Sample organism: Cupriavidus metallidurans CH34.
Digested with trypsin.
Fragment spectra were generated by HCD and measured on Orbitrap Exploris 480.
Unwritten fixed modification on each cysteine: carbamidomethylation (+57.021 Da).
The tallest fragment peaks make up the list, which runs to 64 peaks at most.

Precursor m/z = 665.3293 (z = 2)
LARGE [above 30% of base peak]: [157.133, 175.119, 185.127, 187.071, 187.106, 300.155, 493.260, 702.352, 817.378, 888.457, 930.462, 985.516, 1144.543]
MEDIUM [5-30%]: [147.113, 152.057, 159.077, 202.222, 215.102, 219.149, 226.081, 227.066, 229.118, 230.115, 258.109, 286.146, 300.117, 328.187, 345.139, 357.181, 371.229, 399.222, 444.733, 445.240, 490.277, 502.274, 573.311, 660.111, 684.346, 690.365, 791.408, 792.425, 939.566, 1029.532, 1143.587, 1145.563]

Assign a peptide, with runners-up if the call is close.
GEASPPTAEALMR
Certainty: 0.99
Not ruled out: -

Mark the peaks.
175.119: y1+
490.277: y4+
690.365: y6+
791.408: y7+
888.457: y8+
444.733: y8++
985.516: y9+
493.260: y9++
1143.587: y11+
187.071: b2+
258.109: b3+
345.139: b4+
159.077: a2+
230.115: a3+
Further peaks fit a co-eluting peptide: AIDVIDEAGAAQR, charge 2, m/z 664.84; its peaks: b2+ 185.127, b3+ 300.155, b4+ 399.222, y5+ 502.274, y6+ 573.311, y7+ 702.352, y8+ 817.378, y9+ 930.462, y10+ 1029.532